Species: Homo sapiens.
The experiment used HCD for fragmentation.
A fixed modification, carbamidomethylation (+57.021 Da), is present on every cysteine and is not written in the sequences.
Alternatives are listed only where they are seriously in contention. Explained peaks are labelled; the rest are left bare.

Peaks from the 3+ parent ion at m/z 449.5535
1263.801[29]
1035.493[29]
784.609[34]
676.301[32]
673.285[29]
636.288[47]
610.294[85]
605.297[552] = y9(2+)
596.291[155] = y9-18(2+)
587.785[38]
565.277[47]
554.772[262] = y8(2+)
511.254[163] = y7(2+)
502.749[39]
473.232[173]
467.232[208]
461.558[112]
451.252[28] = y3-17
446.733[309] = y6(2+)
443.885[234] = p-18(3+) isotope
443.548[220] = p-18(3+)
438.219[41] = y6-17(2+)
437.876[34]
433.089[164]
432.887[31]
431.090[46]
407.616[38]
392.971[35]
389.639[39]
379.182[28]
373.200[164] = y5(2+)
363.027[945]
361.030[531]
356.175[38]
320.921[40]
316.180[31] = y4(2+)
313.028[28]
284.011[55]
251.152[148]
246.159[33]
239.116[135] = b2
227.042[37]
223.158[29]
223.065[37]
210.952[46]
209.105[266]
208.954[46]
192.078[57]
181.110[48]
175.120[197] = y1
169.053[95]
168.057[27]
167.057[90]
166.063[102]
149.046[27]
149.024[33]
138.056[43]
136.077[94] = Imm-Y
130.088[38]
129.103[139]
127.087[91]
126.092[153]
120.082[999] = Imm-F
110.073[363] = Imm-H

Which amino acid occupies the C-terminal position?
Arginine (R)

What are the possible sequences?
1. HTSEFNYHRR | 0.99

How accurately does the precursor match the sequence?
Error in ppm: +8.2 (calculated m/z 449.5498).